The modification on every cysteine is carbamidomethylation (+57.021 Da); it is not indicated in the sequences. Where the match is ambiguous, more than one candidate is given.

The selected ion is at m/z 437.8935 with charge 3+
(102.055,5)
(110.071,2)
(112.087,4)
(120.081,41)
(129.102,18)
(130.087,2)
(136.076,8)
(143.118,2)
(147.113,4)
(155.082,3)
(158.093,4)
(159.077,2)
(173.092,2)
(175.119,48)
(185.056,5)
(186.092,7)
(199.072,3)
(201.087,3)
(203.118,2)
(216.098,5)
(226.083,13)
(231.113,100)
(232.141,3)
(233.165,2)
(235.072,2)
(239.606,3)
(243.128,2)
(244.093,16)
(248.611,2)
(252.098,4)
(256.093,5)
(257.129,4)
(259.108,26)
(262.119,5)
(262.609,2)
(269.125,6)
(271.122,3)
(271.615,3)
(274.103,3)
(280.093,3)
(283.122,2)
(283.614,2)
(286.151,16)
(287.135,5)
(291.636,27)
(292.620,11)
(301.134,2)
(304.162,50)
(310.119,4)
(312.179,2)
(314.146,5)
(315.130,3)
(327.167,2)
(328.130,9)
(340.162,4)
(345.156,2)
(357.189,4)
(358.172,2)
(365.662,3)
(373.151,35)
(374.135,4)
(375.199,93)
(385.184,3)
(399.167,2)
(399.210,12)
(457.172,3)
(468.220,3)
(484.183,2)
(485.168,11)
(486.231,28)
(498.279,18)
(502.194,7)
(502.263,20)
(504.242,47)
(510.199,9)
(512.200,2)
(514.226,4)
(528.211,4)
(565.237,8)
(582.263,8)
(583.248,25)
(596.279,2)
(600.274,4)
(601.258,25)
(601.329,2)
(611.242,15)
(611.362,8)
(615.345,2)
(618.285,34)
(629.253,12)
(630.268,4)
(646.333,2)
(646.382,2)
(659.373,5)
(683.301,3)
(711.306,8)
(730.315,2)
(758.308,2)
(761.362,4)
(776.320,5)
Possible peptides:
1) (+42.01)-DLKVYFEAER | strong
Modifications: acetylation on the N-terminus; Mass error: +6.1 ppm; Cleavages seen: 4 of 9; Neutral mass: 1310.659 Da; Stretches of unproven order: D1-F6
Marked peaks: 102.055 is Imm-E, 112.087 is Imm-R-NH3, 120.081 is Imm-F, 136.076 is Imm-Y, 158.093 is y1-NH3, 175.119 is y1, 286.151 is y2-H2O, 287.135 is y2-NH3, 304.162 is y2, 357.189 is y3-H2O, 358.172 is y3-NH3, 375.199 is y3, 486.231 is y4-H2O, 504.242 is y4

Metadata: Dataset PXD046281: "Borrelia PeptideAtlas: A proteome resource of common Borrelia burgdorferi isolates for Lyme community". Organism: Borreliella burgdorferi. The sample: run type: fraction series; strain: B31-5A4; extract: total proteome, high pH reversed-phase fractionation; fraction: fraction 3.